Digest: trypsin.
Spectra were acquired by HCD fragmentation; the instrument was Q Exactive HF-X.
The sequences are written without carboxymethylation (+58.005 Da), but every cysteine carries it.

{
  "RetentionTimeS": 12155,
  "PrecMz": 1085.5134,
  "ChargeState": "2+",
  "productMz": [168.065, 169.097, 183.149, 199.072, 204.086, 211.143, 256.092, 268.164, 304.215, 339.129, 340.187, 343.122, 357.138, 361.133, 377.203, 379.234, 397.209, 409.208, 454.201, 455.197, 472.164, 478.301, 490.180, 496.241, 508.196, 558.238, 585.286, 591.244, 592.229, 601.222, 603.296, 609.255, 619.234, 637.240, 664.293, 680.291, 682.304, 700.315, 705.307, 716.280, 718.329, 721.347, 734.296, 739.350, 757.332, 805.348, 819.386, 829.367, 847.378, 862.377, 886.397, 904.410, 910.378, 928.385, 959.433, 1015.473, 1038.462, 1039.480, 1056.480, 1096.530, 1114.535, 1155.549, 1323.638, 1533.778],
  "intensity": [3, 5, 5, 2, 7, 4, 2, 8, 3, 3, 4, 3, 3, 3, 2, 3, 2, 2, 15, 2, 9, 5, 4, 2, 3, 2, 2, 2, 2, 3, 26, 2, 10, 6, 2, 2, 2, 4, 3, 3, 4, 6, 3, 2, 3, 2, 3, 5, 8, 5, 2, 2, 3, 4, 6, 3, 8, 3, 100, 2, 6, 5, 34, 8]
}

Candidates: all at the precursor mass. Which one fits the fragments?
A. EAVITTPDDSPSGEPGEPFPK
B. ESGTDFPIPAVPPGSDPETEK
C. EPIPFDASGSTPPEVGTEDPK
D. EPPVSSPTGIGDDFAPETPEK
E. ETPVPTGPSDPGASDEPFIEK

Choice B (ESGTDFPIPAVPPGSDPETEK).

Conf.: near certain, 99%
Marked peaks: 1056.480 (y10), 1323.638 (y13), 603.296 (y5), 619.234 (b6-H2O), 472.164 (b5-H2O), 1533.778 (y15), 847.378 (b8), 268.164 (PAV internal), 1038.462 (y10-H2O), 1114.535 (b11), 959.433 (y9), 637.240 (b6), 829.367 (b8-H2O), 183.149 (PI-CO internal), 862.377 (y8), 169.097 (PA internal), 1155.549 (y11), 478.301 (PIPAV internal), 490.180 (b5), 211.143 (PI internal), 700.315 (y6-H2O), 718.329 (y6), 361.133 (SGTD internal), 716.280 (b7-H2O), 734.296 (b7), 819.386 (a8), 379.234 (PIPA internal), 357.138 (b4-H2O), 1015.473 (b10), 585.286 (y5-H2O), 199.072 (b2-H2O), 256.092 (b3-H2O), 377.203 (y3), 1096.530 (b11-H2O), 805.348 (y7)